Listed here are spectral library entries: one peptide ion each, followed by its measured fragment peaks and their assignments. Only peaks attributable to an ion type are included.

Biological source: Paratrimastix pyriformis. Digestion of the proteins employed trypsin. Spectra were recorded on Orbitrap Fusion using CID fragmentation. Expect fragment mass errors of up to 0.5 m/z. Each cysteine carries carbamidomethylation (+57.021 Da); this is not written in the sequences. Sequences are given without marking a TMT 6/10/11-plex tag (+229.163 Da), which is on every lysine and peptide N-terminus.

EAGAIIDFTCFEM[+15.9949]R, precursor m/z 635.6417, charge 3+
(322.2, 21)[y(2)] (379.6, 12)[y(5)++] (392.8, 20)[b(6)++] (430.1, 26)[b(2) or y(6)++] (433.2, 14)[y(3)-H2O] (450.4, 19)[b(7)++] (451.2, 28)[y(3)] (503.7, 36)[y(7)++]
(523.7, 53)[b(8)++] (552.2, 29)[y(8)-H2O++] (558.3, 31)[b(4)] (561.1, 24)[y(8)++] (574.3, 91)[b(9)++] (598.4, 52)[y(4)] (608.7, 16)[y(9)-H2O++] (617.7, 42)[y(9)++]
(671.2, 100)[b(5)] (672.3, 16)[b(5) M+1] (758.3, 77)[y(5)] (784.4, 34)[b(6)] (792.3, 14)[b(12)++] (859.2, 48)[y(6)] (899.4, 63)[b(7)] (1006.4, 17)[y(7)]
(1046.5, 13)[b(8)]
Reliability: 99%

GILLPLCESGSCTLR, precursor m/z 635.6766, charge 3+
(513.3, 4)[b(3)] (535.3, 13)[y(9)++] (549.2, 5)[y(4)] (563.4, 6)[b(8)++] (606.8, 9)[b(9)++] (626.7, 100)[b(10)-H2O++ or b(4)] (678.9, 5)[b(11)++] (693.1, 19)[y(6)]
(780.4, 12)[y(7)] (836.5, 8)[b(6)] (857.0, 5)[b(14)-H2O++] (866.0, 3)[b(14)++] (909.6, 7)[y(8)] (1069.5, 4)[y(9)]
Reliability: 99%

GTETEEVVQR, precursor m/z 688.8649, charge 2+
(388.3, 10)[b(2)] (402.3, 10)[y(3)] (489.4, 9)[a(3)] (501.3, 62)[y(4)] (517.4, 36)[b(3)] (618.4, 14)[b(4)] (630.3, 61)[y(5)] (631.4, 8)[y(5) M+1]
(679.9, 89)[parent-H2O++] (719.4, 15)[a(5)] (747.3, 61)[b(5)] (759.5, 11)[y(6)] (860.5, 41)[y(7)] (876.4, 100)[b(6)] (989.5, 12)[y(8)] (1072.6, 15)[y(9)-H2O]
(1073.7, 10)[y(9)-H2O M+1] (1074.6, 56)[b(8)] (1090.5, 10)[y(9)] (1202.7, 39)[b(9)] (1203.6, 9)[b(9) M+1]
Reliability: 99%